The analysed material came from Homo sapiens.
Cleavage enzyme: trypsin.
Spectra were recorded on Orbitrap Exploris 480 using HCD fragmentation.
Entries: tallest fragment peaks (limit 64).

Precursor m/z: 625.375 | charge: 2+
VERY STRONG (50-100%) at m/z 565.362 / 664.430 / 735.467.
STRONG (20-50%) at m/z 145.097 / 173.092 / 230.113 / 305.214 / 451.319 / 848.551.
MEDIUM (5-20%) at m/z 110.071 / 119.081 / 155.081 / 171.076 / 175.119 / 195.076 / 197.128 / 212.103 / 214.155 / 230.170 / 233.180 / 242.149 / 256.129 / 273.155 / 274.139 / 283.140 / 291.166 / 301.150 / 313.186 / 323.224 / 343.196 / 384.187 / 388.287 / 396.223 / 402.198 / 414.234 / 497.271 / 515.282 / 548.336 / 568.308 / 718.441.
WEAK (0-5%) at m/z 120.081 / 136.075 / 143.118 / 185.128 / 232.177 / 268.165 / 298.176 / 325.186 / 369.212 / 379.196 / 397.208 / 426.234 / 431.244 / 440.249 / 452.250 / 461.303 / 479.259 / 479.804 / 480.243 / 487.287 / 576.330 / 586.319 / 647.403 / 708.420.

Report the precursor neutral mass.
It is 1248.735 Da, since (m/z − 1.00728) × 2 gives that value.

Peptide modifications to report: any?
Modified: yes (a TMTpro tag on K9).

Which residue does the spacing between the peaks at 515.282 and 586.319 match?
Difference 71.037, in line with alanine (A) (residue mass 71.037).

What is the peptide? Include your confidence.
#1 TATQLAVNK[TMTpro] [0.99]

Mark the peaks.
451.319 y1, 565.362 y2, 664.430 y3, 735.467 y4, 848.551 y5, 173.092 b2, 274.139 b3, 402.198 b4, 515.282 b5, 586.319 b6, 548.336 y2-NH3, 647.403 y3-NH3, 718.441 y4-NH3, 155.081 b2-H2O, 256.129 b3-H2O, 384.187 b4-H2O, 497.271 b5-H2O, 568.308 b6-H2O, 145.097 a2, 487.287 a5, 185.128 int(LA), 212.103 int(TQ-H2O), 214.155 int(QL-CO), 230.113 int(TQ), 242.149 int(QL), 283.140 int(ATQ-H2O), 301.150 int(ATQ), 313.186 int(QLA), 325.186 int(TQL-H2O), 343.196 int(TQL), 414.234 int(ATQL), 305.214 whole tag

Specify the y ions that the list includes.
y1, y2, y3, y4 and y5.

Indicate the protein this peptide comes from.
T-complex protein 1 subunit eta (CCT7, Q99832), residues 127 to 135.

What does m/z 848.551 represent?
The ion observed at m/z 848.551 is y5. It represents the last 5 residues (LAVNK), charge 1+.